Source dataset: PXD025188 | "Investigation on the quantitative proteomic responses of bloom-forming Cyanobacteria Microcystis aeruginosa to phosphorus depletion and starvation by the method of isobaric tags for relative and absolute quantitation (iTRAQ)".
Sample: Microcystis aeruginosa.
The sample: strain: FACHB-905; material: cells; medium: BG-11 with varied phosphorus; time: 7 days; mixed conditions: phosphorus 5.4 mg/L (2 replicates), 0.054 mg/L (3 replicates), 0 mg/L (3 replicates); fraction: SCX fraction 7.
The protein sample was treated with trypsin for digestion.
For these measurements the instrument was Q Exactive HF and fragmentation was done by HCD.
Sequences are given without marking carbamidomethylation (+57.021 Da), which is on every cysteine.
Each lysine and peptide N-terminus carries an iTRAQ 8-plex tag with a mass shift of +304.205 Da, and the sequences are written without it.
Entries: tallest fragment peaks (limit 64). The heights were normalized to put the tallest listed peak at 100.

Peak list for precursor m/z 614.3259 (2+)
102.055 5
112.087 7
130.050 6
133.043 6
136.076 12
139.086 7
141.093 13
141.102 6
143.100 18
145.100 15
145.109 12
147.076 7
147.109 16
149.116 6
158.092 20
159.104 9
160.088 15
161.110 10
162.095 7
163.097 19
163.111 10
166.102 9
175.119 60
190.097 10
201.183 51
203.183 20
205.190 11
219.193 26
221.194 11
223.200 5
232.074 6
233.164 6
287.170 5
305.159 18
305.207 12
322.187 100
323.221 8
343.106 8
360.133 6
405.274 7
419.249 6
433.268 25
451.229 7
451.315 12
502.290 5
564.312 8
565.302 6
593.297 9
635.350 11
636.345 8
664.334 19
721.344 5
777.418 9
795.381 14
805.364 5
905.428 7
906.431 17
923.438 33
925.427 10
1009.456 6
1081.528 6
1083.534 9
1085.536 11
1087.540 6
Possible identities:
- QCAIEFR | 99%
Molecular formula: C46[13C]7H86N15[15N]O15S
Monoisotopic mass: 1226.6384 Da
Error: -1.0 ppm
Share of listed intensity explained: 39%
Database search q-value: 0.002
Precursor neutral mass: 1226.637 Da
Order not shown by the fragments: none
Peak identities:
- y1 +R, 175.119
- y2 +F, 322.187
- y3 +E, 451.229
- y4 +I, 564.312
- y5 +A, 635.350
- y6 +C, 795.381
- b1 +Q, 433.268
- b2 +C, 593.297
- b3 +A, 664.334
- b4 +I, 777.418
- y1-NH3, 158.092
- y2-NH3, 305.159
- a1, 405.274
- a2, 565.302
- a3, 636.345
- imm E, 102.055
- imm R-NH3, 112.087
- imm C(cam), 133.043